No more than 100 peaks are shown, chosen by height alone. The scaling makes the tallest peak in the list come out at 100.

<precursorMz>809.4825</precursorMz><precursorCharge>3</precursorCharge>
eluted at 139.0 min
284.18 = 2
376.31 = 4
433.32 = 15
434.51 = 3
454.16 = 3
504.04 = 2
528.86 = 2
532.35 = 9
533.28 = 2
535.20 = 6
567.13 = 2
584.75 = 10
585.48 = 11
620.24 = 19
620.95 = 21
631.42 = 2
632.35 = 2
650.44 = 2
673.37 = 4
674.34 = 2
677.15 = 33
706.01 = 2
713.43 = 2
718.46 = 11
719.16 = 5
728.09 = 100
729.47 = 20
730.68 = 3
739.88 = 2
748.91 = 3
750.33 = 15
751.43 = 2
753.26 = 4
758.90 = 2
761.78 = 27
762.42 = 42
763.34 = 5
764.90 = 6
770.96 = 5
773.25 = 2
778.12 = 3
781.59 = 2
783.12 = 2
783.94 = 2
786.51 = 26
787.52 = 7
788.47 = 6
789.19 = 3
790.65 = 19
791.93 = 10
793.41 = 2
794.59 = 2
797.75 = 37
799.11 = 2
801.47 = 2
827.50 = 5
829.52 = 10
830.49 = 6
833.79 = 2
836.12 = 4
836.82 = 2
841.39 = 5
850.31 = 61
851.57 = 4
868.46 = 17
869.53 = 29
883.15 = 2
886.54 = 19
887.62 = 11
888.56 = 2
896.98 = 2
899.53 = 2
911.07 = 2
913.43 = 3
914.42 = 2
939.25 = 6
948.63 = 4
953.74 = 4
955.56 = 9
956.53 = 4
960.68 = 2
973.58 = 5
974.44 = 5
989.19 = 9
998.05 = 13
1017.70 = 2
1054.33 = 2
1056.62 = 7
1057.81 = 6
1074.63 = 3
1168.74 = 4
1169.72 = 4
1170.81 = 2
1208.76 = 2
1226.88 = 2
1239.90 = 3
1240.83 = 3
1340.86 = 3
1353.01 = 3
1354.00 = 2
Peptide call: (tmt)-ATSLAIPDAVALTSGTPVVGK(tmt), 0.99
Modifications: a TMT 6/10/11-plex tag on the N-terminus and a TMT 6/10/11-plex tag on K21; Chemical formula: C103[13C]8H190N24[15N]2O33; Calculated mass: 2425.4198 Da; Precursor error: +2.4 ppm; Intensity explained: 49%; Backbone bonds with an ion: 13 of 20; Protein: Tenascin (PAPYR_951, A0ABQ8UT77); Position in protein: 890-910; Species: Paratrimastix pyriformis; Order not shown by the fragments: A1-A5, P7-V10
Annotation:
ion	m/z
y1	376.31
y2	433.32
y2 13C	434.51
y3	532.35
y3 13C	533.28
b10++	584.75
b11++	620.24
y4	631.42
b5	673.37
b5 13C	674.34
b12++	677.15
b13-H2O++	718.46
b14-H2O++	762.42
b14++	770.96
b6	786.51
b6 13C	787.52
b15-H2O++	790.65
y6	829.52
y6 13C	830.49
b16++	850.31
y16-H2O++ or y7-H2O	868.46
y7-NH3	869.53
y7	886.54
y7 13C	887.62
y8-H2O	955.56
y8	973.58
b19++	998.05
y9-H2O	1056.62
y9	1074.63
b10	1168.74
y10-H2O	1169.72
y10-H2O 13C	1170.81

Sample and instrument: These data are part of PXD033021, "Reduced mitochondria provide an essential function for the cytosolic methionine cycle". Taxonomy: Paratrimastix pyriformis. Recorded for this sample: material: cells; tmt channels: differential centrifugation subcellular fractions (LOPIT). Protein digestion was performed with trypsin. Tandem mass spectra were obtained on Orbitrap Fusion by means of CID fragmentation. Expect fragment mass errors of up to 0.5 m/z.